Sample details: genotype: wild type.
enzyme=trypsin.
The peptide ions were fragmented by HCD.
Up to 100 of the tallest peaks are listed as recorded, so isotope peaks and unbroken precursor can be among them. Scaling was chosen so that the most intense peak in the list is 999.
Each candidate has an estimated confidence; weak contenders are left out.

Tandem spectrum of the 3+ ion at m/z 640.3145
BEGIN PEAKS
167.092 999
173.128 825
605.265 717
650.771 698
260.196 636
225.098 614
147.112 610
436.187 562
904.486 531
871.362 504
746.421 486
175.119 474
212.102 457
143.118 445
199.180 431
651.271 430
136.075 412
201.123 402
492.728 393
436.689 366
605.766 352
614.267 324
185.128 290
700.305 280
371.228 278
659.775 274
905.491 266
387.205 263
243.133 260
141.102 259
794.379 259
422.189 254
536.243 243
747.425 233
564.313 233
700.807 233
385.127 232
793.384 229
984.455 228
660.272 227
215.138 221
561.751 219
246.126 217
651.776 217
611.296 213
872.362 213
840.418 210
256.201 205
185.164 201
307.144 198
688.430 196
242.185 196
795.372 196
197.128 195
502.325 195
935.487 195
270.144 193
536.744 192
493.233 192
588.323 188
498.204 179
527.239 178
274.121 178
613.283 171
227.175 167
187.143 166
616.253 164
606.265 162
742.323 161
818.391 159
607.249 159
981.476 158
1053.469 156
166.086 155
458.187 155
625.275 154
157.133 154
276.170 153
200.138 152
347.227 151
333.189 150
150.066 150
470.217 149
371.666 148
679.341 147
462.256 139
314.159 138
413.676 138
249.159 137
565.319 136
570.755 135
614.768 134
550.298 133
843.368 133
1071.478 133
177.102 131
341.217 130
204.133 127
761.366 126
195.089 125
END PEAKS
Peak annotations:
- a1, 167.092
- b10-H2O^2+, 650.771
- y2, 260.196
- y1, 147.112
- b6^2+, 436.187
- b6, 871.362
- b10-H2O^2+ isotope, 651.271
- b7^2+, 492.728
- b6^2+ isotope, 436.689
- b11-H2O^2+, 700.305
- y3-H2O, 371.228
- b10^2+, 659.775
- b8^2+, 536.243
- b11-H2O^2+ isotope, 700.807
- b7, 984.455
- b10^2+ isotope, 660.272
- b10-H2O^2+ 2nd isotope, 651.776
- b6 isotope, 872.362
- b4^2+, 307.144
- y6, 688.430
- y2-H2O, 242.185
- y4, 502.325
- y8, 935.487
- b8^2+ isotope, 536.744
- b7^2+ isotope, 493.233
- b8-H2O^2+, 527.239
- b4, 613.283
- b9^2+, 616.253
- b5, 742.323
- b9-H2O^2+, 607.249
- b8-H2O, 1053.469
- b5^2+, 371.666
- a2, 314.159
- a6, 843.368
- b8, 1071.478
- b1, 195.089
Call: (+57.02)-HFRDEELSC(+57.02)SVLELK, 60%; alternatively H(+57.02)FRDEELSC(+57.02)SVLELK, 25%; alternatively none of these, 15%
The site of the modification is ambiguous.